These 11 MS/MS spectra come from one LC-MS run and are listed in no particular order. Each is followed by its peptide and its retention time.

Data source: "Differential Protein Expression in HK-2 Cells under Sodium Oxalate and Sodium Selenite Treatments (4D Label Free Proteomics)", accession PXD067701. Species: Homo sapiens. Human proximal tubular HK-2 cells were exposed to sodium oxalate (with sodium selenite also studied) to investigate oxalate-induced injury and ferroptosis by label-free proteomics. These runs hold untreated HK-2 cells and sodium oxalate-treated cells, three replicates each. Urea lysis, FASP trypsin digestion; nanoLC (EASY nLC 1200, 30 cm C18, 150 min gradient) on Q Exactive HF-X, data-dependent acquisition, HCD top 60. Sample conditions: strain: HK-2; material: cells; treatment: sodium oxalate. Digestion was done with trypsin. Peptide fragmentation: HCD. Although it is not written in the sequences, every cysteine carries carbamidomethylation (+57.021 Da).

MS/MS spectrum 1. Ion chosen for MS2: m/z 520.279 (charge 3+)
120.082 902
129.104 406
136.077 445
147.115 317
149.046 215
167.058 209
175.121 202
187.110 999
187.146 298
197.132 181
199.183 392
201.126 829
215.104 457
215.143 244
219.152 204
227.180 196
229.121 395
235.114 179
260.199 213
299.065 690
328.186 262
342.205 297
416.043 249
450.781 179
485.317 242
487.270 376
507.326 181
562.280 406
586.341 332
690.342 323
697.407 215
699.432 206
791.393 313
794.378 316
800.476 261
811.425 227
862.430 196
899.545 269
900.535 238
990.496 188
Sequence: DVLIQQATQCLNR
Assignment confidence: confident
Labelled peaks: 175.121 (y1) | 187.110 (a2) | 215.104 (b2) | 328.186 (b3) | 562.280 (y4) | 690.342 (y5) | 791.393 (y6) | 862.430 (y7) | 990.496 (y8)
Eluted at 48.3 min

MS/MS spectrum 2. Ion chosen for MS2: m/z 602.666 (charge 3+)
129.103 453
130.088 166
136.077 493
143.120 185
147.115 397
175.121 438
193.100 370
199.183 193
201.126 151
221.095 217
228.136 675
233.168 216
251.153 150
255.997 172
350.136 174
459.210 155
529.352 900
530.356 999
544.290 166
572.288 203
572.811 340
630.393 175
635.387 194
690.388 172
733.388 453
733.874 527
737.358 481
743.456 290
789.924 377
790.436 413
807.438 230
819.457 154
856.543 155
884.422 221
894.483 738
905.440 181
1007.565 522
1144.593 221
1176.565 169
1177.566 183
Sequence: GGLLSAYHLSGDSLFLR
Assignment confidence: confident
Labelled peaks: 136.077 (Y immonium) | 175.121 (y1) | 228.136 (b3) | 572.811 (y10^2+) | 635.387 (y5) | 733.388 (y13^2+) | 789.924 (y14^2+) | 807.438 (y7) | 894.483 (y8) | 1007.565 (y9) | 1144.593 (y10)
Eluted at 100.4 min

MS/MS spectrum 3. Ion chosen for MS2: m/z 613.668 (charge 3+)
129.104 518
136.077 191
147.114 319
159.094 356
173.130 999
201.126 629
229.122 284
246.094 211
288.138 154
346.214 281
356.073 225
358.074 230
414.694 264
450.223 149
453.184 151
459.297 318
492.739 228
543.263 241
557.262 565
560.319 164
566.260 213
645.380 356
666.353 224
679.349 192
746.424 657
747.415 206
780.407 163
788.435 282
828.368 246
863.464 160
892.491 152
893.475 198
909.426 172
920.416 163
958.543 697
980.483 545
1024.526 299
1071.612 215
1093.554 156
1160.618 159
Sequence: IDEAHITEALTWLAQK
Assignment confidence: confident
Labelled peaks: 129.104 (y1-H2O) | 147.114 (y1) | 159.094 (W immonium) | 201.126 (a2) | 229.122 (b2) | 346.214 (y3) | 459.297 (y4) | 566.260 (b5) | 645.380 (y5) | 679.349 (b6) | 746.424 (y6) | 780.407 (b7) | 863.464 (y15^2+) | 909.426 (b8) | 980.483 (b9) | 1093.554 (b10) | 1160.618 (y10)
Eluted at 114.0 min

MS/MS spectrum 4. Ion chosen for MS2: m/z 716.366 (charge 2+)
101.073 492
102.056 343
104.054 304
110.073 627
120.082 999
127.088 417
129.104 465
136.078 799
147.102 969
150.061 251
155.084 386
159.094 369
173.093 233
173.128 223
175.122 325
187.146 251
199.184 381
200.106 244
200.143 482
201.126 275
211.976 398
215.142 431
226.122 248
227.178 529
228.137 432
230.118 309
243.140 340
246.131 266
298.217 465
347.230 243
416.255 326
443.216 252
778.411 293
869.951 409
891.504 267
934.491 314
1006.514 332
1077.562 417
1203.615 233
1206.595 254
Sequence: GPAEADIDFDIIR
Assignment confidence: probable
Labelled peaks: 102.056 (E immonium) | 120.082 (F immonium) | 127.088 (a2) | 155.084 (b2) | 175.122 (y1) | 226.122 (b3) | 778.411 (y6) | 891.504 (y7) | 1006.514 (y8) | 1077.562 (y9) | 1206.595 (y10)
Eluted at 111.2 min

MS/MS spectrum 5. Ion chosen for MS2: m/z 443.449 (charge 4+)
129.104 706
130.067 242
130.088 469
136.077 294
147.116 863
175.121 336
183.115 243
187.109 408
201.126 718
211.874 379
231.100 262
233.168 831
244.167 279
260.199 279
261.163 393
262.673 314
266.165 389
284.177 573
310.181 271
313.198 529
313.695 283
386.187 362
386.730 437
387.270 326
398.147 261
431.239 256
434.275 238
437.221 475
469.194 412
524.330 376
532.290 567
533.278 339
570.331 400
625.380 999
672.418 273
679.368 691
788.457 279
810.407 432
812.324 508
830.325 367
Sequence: MEHAMETMMFTFHK
Assignment confidence: confident
Labelled peaks: 129.104 (y1-H2O) | 130.088 (y1-NH3) | 147.116 (y1) | 266.165 (y2-H2O) | 284.177 (y2) | 386.187 (int(TFH)) | 398.147 (b3) | 431.239 (y3) | 469.194 (b4) | 532.290 (y4) | 679.368 (y5) | 810.407 (y6) | 812.324 (b7-H2O) | 830.325 (b7)
Eluted at 48.2 min

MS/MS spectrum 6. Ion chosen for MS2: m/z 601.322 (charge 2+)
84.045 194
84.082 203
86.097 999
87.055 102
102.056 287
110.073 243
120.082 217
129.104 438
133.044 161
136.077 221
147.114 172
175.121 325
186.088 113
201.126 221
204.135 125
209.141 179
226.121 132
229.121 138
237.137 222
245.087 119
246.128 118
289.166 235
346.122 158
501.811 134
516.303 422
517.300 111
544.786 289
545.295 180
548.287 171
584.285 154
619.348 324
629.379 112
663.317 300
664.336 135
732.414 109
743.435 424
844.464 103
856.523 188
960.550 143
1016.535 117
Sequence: ANCINIPLMR
Assignment confidence: confident
Labelled peaks: 86.097 (L/I immonium) | 87.055 (N immonium) | 133.044 (C(cam) immonium) | 175.121 (y1) | 186.088 (b2) | 346.122 (b3) | 516.303 (y4) | 629.379 (y5) | 743.435 (y6) | 856.523 (y7) | 1016.535 (y8)
Eluted at 63.8 min

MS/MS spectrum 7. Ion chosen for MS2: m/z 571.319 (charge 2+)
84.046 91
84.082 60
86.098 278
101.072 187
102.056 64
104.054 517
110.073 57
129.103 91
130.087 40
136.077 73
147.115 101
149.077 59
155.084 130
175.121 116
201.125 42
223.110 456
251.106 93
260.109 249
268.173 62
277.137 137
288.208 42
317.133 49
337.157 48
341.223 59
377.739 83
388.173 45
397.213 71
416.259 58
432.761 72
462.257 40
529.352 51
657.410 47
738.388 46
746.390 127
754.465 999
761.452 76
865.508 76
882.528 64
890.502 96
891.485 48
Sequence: AGMQPQLQIR
Assignment confidence: confident
Labelled peaks: 84.046 (Q-NH3 immonium) | 86.098 (L/I immonium) | 101.072 (a2) | 104.054 (M immonium) | 175.121 (y1) | 260.109 (b3) | 288.208 (y2) | 317.133 (int(GMQ)) | 377.739 (y6^2+) | 388.173 (b4) | 416.259 (y3) | 529.352 (y4) | 657.410 (y5) | 754.465 (y6) | 865.508 (y7-NH3) | 882.528 (y7)
Eluted at 28.3 min

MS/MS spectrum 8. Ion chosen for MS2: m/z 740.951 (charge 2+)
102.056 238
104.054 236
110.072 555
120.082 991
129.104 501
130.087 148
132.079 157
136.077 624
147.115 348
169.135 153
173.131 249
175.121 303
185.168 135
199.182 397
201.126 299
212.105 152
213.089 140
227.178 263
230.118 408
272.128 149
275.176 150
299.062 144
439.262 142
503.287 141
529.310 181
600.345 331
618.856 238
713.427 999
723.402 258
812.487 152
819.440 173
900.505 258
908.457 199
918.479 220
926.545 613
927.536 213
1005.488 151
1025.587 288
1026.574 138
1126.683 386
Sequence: LLQTVNVPIIDGAK
Assignment confidence: confident
Labelled peaks: 129.104 (y1-H2O) | 130.087 (y1-NH3) | 147.115 (y1) | 199.182 (a2) | 201.126 (y2-NH3) | 227.178 (b2) | 275.176 (y3) | 439.262 (b4-NH3) | 503.287 (y5) | 618.856 (y12-H2O^2+) | 713.427 (y7) | 812.487 (y8) | 926.545 (y9)
Eluted at 85.3 min

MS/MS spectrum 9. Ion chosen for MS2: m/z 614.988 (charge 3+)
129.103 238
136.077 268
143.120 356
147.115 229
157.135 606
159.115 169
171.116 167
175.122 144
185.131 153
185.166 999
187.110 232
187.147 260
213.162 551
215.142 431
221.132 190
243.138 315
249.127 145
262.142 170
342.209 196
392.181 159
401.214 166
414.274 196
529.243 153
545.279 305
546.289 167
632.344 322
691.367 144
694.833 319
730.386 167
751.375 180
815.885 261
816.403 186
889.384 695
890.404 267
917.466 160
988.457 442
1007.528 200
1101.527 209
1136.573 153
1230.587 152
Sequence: VLELSAELVCLSHGCR
Assignment confidence: confident
Labelled peaks: 175.122 (y1) | 185.166 (a2) | 213.162 (b2) | 342.209 (b3) | 694.833 (y12^2+) | 751.375 (y13^2+) | 889.384 (y7) | 988.457 (y8) | 1230.587 (y10)
Eluted at 83.1 min

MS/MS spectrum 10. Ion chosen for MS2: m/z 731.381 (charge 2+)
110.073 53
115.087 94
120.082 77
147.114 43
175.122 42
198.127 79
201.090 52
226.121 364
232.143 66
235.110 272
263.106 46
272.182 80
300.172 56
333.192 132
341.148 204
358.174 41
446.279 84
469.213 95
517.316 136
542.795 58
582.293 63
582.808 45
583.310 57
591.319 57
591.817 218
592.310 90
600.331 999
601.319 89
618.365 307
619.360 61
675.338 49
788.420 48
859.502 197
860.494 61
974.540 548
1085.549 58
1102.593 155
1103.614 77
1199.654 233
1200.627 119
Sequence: DFPQDQLTALTGR
Assignment confidence: confident
Labelled peaks: 120.082 (F immonium) | 175.122 (y1) | 198.127 (int(PQ-CO)) | 226.121 (int(PQ)) | 232.143 (y2) | 235.110 (a2) | 263.106 (b2) | 333.192 (y3) | 341.148 (int(PQD)) | 446.279 (y4) | 469.213 (int(PQDQ)) | 517.316 (y5) | 542.795 (y10-H2O^2+) | 582.293 (int(PQDQL)) | 591.319 (y11-H2O^2+) | 591.817 (y11-NH3^2+) | 600.331 (y11^2+) | 618.365 (y6) | 974.540 (y9) | 1102.593 (y10) | 1199.654 (y11)
Eluted at 77.5 min

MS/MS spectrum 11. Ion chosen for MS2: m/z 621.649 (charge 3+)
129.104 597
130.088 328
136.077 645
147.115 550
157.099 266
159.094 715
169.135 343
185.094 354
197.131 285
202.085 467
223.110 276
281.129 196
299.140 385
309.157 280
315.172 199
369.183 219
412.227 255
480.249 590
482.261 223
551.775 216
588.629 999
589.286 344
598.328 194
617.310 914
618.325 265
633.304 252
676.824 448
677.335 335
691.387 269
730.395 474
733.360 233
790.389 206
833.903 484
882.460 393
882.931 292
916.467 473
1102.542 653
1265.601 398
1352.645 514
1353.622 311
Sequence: VPSNLSYGEWLHGFEK
Assignment confidence: confident
Labelled peaks: 129.104 (y1-H2O) | 130.088 (y1-NH3) | 136.077 (Y immonium) | 147.115 (y1) | 157.099 (int(PS-CO)) | 159.094 (W immonium) | 169.135 (a2) | 185.094 (int(PS)) | 197.131 (b2) | 202.085 (int(SN)) | 281.129 (int(PSN-H2O)) | 299.140 (int(PSN)) | 309.157 (y5^2+) | 315.172 (int(SNL)) | 480.249 (y4) | 551.775 (y9^2+) | 598.328 (b6) | 617.310 (y5) | 633.304 (y10^2+) | 676.824 (y11^2+) | 730.395 (y6) | 733.360 (y12^2+) | 790.389 (y13^2+) | 833.903 (y14^2+) | 916.467 (y7) | 1102.542 (y9) | 1265.601 (y10) | 1352.645 (y11)
Eluted at 76.8 min